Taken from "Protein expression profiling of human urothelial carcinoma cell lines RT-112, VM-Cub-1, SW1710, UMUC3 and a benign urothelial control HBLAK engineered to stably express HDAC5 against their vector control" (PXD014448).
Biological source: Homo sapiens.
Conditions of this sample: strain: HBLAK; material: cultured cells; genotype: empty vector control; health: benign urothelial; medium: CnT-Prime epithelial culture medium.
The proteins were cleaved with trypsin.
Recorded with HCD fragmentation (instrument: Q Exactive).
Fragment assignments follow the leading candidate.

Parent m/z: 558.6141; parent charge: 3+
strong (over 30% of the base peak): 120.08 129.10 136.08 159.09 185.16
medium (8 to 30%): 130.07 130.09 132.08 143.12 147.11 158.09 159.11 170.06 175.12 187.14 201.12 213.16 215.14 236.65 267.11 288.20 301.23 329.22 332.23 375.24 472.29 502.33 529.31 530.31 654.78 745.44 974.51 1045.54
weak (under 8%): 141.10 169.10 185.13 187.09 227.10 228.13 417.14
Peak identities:
129.10 y1-H2O
130.09 y1-NH3
147.11 y1
159.09 Imm-W
185.16 a2
213.16 b2
332.23 y2
417.14 internal DDW
502.33 y4
745.44 y6
974.51 y8
1045.54 y9
ID: IVDDWANDGWGLK[Carbamidomethyl]K
ID confidence: probable, 90%
PTMs: carbamidomethylation on K13
Mass error: -0.3 ppm
Matched intensity: 48%
Bonds covered: 7 of 13
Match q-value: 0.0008
Protein match: Calnexin (CANX, P27824)